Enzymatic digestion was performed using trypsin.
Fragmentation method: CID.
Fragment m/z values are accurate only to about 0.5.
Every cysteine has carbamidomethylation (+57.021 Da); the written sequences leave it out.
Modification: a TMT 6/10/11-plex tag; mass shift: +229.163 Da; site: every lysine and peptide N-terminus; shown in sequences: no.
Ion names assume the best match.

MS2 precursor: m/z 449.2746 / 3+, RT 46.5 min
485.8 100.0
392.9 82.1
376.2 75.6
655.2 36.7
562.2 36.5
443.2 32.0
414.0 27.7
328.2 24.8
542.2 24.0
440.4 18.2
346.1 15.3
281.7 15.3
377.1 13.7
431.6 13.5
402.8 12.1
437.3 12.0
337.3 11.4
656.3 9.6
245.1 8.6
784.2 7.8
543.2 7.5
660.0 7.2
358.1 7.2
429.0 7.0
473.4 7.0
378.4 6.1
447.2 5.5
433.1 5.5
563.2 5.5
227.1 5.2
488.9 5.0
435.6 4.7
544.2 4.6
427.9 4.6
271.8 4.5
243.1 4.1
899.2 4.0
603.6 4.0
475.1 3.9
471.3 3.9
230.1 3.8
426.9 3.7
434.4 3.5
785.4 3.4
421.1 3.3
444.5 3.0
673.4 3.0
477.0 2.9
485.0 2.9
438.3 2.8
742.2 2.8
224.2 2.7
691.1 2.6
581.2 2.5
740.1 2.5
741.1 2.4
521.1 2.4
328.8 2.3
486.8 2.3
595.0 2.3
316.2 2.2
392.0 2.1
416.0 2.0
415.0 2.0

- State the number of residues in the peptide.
  A total of 8 residues.

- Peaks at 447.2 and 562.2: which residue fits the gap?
  The spacing of 115.0 matches aspartate (D), whose residue mass is 115.0.

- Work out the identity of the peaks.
  376.2,y(1) +K
447.2,y(2) +A
562.2,y(3) +D
281.7,y(3)++
346.1,y(4)++ +E
402.8,y(5)++ +L
471.3,b(2) +QL
542.2,b(3) +A
655.2,b(4) +L
328.2,b(4)++
392.9,b(5)++ +E
485.8,b(7)++ +DA
377.1,y(1) iso1
543.2,b(3) iso1
563.2,y(3) iso1
656.3,b(4) iso1

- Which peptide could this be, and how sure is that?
  QLALEDAK (99%)

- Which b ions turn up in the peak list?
  b2, b3, b4, b5 and b7.

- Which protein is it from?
  La-related protein 1 (Larp1, Q6ZQ58), residues 914 to 921.

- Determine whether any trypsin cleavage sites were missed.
  Zero.

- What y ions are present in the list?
  y1, y2, y3, y4 and y5.